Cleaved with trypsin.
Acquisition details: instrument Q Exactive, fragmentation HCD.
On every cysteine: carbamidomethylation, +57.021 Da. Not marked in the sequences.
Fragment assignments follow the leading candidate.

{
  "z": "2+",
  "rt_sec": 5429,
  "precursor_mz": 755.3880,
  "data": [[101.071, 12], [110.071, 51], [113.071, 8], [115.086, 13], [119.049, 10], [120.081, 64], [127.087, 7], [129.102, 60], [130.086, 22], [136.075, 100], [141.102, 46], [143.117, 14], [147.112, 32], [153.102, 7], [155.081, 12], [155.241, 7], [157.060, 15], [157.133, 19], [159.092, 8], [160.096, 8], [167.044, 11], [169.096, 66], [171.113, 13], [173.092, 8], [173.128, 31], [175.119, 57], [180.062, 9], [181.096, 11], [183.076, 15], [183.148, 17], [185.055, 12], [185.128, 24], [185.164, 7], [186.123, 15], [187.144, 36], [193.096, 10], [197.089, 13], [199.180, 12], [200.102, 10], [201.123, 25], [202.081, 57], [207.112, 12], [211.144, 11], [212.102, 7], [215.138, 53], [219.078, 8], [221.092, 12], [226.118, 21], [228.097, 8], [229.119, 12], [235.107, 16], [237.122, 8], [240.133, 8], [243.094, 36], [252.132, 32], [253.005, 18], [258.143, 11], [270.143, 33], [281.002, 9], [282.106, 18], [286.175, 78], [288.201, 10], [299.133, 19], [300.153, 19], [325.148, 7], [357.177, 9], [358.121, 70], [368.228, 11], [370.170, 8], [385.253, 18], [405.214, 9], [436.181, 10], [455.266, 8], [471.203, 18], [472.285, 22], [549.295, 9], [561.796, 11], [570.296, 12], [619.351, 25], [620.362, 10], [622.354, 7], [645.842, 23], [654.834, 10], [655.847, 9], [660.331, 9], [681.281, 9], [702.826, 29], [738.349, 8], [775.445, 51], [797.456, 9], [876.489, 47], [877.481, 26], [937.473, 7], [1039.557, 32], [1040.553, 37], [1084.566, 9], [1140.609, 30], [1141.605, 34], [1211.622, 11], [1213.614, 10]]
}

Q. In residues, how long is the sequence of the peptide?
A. Length: 14 residues.

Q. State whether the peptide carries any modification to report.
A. No, none.

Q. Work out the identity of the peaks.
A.
120.081 F immonium
136.075 Y immonium
175.119 y1
185.055 b2-NH3
202.081 b2
240.133 internal TGV-H2O
252.132 internal PAT-H2O
258.143 internal TGV
270.143 internal PAT
282.106 b3-NH3
288.201 y2
299.133 b3
368.228 y3-NH3
370.170 b4
385.253 y3
405.214 internal TGVF
472.285 y4
561.796 y10-H2O 2+
619.351 y5
645.842 y12-H2O 2+
775.445 y7
876.489 y8
1039.557 y9
1040.553 y9 M+1
1140.609 y10
1141.605 y10 M+1

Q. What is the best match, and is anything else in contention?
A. SNPATYTGVFSPIR
How sure: 0.99